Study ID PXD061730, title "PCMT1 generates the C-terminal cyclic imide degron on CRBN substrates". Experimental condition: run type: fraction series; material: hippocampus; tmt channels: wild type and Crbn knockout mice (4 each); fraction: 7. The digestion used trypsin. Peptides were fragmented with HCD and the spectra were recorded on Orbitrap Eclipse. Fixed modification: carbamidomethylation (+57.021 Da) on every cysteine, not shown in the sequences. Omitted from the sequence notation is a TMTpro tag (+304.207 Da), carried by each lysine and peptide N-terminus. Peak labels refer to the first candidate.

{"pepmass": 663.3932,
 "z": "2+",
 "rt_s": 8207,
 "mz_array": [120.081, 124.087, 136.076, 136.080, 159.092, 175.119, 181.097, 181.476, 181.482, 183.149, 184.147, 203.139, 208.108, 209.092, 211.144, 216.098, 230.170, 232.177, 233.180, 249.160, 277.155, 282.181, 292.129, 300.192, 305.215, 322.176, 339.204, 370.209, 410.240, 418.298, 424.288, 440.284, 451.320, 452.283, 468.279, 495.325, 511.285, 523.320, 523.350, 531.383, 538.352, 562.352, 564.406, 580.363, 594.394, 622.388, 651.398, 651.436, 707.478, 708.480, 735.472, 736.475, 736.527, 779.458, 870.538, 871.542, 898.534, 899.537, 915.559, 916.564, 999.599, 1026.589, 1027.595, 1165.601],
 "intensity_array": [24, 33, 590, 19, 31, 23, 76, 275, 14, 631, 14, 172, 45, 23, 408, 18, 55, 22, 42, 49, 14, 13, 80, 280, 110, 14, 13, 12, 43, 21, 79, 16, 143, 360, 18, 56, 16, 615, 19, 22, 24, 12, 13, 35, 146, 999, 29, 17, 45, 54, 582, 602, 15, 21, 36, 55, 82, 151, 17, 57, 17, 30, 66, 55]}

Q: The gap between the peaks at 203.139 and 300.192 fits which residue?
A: The spacing of 97.053 matches proline (P), whose residue mass is 97.053.

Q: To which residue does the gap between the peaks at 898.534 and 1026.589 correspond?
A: The residue mass of glutamine (Q) is 128.059, which matches the gap of 128.055.

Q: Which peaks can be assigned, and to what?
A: 120.08 (immonium F); 136.08 (immonium Y); 183.15 (PL-CO internal); 203.14 (y2); 211.14 (PL internal); 249.16 (LY-CO internal); 277.16 (LY internal); 282.18 (y3-H2O); 292.13 (YQ internal); 300.19 (y3); 305.22 (intact tag); 339.20 (QPL internal); 410.24 (y4-H2O); 424.29 (a1); 452.28 (b1); 495.33 (a2); 523.32 (b2); 594.39 (a3); 622.39 (b3); 707.48 (a4); 735.47 (b4); 870.54 (a5); 898.53 (b5); 1026.59 (b6)

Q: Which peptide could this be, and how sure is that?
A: FAVLYQPLA
Match confidence: 99%

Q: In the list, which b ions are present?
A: b1, b2, b3, b4, b5 and b6.

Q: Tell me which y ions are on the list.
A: y2 and y3.

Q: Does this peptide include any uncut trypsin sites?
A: The peptide contains none.